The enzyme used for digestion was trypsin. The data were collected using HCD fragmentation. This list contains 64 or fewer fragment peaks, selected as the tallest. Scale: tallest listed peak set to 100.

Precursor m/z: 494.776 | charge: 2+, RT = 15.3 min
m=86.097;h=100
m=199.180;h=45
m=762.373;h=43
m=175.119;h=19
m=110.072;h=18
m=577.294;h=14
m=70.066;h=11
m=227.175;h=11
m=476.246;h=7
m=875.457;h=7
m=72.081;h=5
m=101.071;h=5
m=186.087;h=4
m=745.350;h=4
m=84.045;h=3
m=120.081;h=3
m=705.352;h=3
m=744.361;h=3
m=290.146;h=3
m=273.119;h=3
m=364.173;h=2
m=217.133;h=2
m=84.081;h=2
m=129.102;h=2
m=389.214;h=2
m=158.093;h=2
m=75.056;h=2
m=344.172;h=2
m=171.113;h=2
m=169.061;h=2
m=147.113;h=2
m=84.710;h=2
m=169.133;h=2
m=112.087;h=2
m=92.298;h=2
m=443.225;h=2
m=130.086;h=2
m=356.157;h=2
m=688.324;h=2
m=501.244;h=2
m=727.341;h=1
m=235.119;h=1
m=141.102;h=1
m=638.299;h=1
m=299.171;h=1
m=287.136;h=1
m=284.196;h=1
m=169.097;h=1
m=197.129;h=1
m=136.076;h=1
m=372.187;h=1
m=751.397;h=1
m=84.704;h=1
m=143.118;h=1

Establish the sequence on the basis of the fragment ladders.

The neutral mass calculated from the precursor m/z 494.776 and charge 2+ is 987.537 Da.

Stepping through the y ions from the C-terminus, beginning from water plus a proton (19.018):
y1 175.119: +156.101 = R
y2 290.146: +115.027 = D
y3 389.214: +99.068 = V
y4 476.246: +87.032 = S
y5 577.294: +101.048 = T
y6 705.352: +128.058 = Q
y7 762.373: +57.021 = G
y8 875.457: +113.084 = L/I
Intact peptide (MH+) less the final y ion: 113.09 = L/I

b ions in order from the N-terminus, measured from a proton (1.007):
b2 227.175: +226.168 = maybe L/I + L/I
b3 284.196: +57.021 = G

Record: peptide LLGQTSVDR, matched; mass 987.535 Da, calculated. The steps do not tell L from I, so the letters chosen there are not shown by the ladders.

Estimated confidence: almost certain
Assigned peaks: 72.081 [Imm-V] | 84.045 [Imm-Q-NH3] | 86.097 [Imm-L/I] | 101.071 [Imm-Q] | 112.087 [Imm-R-NH3] | 143.118 [LG-CO internal] | 158.093 [y1-NH3] | 171.113 [LG internal] | 175.119 [y1] | 186.087 [GQ internal] | 199.180 [a2] | 227.175 [b2] | 273.119 [y2-NH3] | 284.196 [b3] | 287.136 [GQT internal] | 290.146 [y2] | 299.171 [LGQ internal] | 344.172 [y6-H2O++] | 372.187 [y3-NH3] | 389.214 [y3] | 476.246 [y4] | 577.294 [y5] | 688.324 [y6-NH3] | 705.352 [y6] | 744.361 [y7-H2O] | 745.350 [y7-NH3] | 762.373 [y7] | 875.457 [y8]